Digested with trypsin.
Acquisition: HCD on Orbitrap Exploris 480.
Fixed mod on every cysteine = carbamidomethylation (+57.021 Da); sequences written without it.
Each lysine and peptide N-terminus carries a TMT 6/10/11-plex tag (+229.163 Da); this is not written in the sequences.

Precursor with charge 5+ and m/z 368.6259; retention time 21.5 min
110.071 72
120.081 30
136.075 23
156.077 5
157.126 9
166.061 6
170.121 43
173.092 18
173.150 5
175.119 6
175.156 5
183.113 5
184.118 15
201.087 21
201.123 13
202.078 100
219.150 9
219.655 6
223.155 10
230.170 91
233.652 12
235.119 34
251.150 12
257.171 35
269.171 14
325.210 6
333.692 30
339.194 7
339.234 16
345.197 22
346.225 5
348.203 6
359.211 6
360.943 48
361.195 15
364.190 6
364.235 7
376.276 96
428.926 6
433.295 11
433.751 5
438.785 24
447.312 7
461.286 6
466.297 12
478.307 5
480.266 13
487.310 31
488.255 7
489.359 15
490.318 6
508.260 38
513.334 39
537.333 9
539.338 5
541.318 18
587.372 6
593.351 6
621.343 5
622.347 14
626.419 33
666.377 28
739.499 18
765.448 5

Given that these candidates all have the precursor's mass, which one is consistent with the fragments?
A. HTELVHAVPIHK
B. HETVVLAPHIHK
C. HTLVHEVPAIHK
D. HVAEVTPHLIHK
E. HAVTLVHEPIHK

The answer is HVAEVTPHLIHK, option D. Ion types: b and y; matched: 5 for A, 5 for B, 5 for C, 18 for D and 7 for E.

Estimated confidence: 99%
Fragment annotation:
- 110.071: H immonium
- 173.092: int(AE-CO)
- 183.113: int(VT-H2O)
- 184.118: b1(2+)
- 201.087: int(AE)
- 201.123: int(VT)
- 223.155: int(HL-CO)
- 230.170: whole tag
- 233.652: b2(2+)
- 235.119: int(PH)
- 251.150: int(HL)
- 257.171: y2(2+)
- 269.171: b3(2+)
- 325.210: y6(3+)
- 333.692: b4(2+)
- 339.234: a1
- 348.203: int(PHL)
- 364.235: int(HLI)
- 376.276: y1
- 433.751: b6(2+)
- 438.785: y5(2+)
- 461.286: int(PHLI)
- 466.297: b2
- 487.310: y6(2+)
- 513.334: y2
- 537.333: b3
- 587.372: y8(2+)
- 626.419: y3
- 666.377: b4
- 739.499: y4
- 765.448: b5